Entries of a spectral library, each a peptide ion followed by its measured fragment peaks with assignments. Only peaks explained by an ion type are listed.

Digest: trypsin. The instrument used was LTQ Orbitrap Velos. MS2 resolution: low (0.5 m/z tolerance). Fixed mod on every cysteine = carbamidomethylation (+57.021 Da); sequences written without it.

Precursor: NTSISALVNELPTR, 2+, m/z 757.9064
(373.3,999) "y(3)"
(374.3,161) "y(3) iso1"
(398.3,91) "b(4)-H2O"
(486.4,421) "y(4)"
(556.3,90) "b(6)-H2O"
(615.4,118) "y(5)"
(669.4,124) "b(7)-H2O"
(687.4,109) "b(7)"
(729.5,440) "y(6)"
(730.6,198) "y(6) iso1"
(768.5,109) "b(8)-H2O"
(786.5,114) "b(8)"
(828.5,325) "y(7)"
(829.5,119) "y(7) iso1"
(941.6,230) "y(8)"
(942.6,122) "y(8) iso1"
(1012.6,176) "y(9)"
(1013.7,130) "y(9) iso1"
(1029.5,261) "b(10)"
(1030.6,124) "b(10) iso1"
(1099.6,323) "y(10)"
(1100.6,145) "y(10) iso1"
(1124.6,251) "b(11)-H2O"
(1125.6,265) "b(11)-NH3"
(1142.6,721) "b(11)"
(1143.6,398) "b(11) iso1"
Reliability: 99%